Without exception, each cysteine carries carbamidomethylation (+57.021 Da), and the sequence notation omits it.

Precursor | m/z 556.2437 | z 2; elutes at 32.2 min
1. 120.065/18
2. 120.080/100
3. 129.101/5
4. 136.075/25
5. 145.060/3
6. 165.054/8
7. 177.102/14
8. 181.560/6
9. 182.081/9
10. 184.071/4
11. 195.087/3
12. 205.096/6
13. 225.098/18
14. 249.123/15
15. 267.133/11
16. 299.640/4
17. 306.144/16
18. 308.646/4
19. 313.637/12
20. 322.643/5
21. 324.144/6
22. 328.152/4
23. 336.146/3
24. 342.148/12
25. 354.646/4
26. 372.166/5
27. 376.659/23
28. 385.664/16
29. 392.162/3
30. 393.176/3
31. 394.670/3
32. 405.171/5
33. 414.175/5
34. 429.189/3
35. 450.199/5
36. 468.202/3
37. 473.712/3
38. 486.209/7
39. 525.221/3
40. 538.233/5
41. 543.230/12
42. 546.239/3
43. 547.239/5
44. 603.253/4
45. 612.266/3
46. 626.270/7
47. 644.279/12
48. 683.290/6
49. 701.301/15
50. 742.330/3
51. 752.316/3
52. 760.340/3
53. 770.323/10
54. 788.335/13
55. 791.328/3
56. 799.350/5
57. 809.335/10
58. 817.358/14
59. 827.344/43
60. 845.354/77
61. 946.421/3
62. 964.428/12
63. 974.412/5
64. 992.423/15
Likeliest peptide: HSFGGGTGSGFT
Confidence in the match: high, 99%
PTMs: none
Calculated mass: 1110.4730 Da
Precursor error: -0.2 ppm
Share of listed intensity explained: 77%
Backbone bonds with an ion: 11 of 11
Precursor neutral mass: 1110.473 Da
Annotation:
1. 120.065/18 y1
2. 120.080/100 Imm-F
3. 129.101/5 ?
4. 136.075/25 ?
5. 145.060/3 int(GS)
6. 165.054/8 ?
7. 177.102/14 int(FG-CO)
8. 181.560/6 ?
9. 182.081/9 ?
10. 184.071/4 ?
11. 195.087/3 ?
12. 205.096/6 int(FG)
13. 225.098/18 b2
14. 249.123/15 y2-H2O
15. 267.133/11 y2
16. 299.640/4 ?
17. 306.144/16 y3-H2O
18. 308.646/4 ?
19. 313.637/12 b7-H2O 2+
20. 322.643/5 b7 2+
21. 324.144/6 ?
22. 328.152/4 ?
23. 336.146/3 ?
24. 342.148/12 b8-H2O 2+
25. 354.646/4 ?
26. 372.166/5 b3
27. 376.659/23 ?
28. 385.664/16 b9-H2O 2+
29. 392.162/3 ?
30. 393.176/3 y4-H2O
31. 394.670/3 b9 2+
32. 405.171/5 ?
33. 414.175/5 b10-H2O 2+
34. 429.189/3 b4
35. 450.199/5 y5-H2O
36. 468.202/3 y5
37. 473.712/3 ?
38. 486.209/7 b5
39. 525.221/3 b6-H2O
40. 538.233/5 ?
41. 543.230/12 b6
42. 546.239/3 ?
43. 547.239/5 precursor-H2O 2+
44. 603.253/4 ?
45. 612.266/3 ?
46. 626.270/7 y7
47. 644.279/12 b7
48. 683.290/6 y8
49. 701.301/15 b8
50. 742.330/3 ?
51. 752.316/3 ?
52. 760.340/3 a9
53. 770.323/10 b9-H2O
54. 788.335/13 b9
55. 791.328/3 ?
56. 799.350/5 ?
57. 809.335/10 ?
58. 817.358/14 a10
59. 827.344/43 b10-H2O
60. 845.354/77 b10
61. 946.421/3 ?
62. 964.428/12 a11
63. 974.412/5 y11
64. 992.423/15 b11

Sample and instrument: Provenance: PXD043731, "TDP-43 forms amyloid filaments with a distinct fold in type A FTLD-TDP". Sample origin: Homo sapiens. Proteins were cut into peptides with chymotrypsin. Measured on Orbitrap Eclipse (HCD).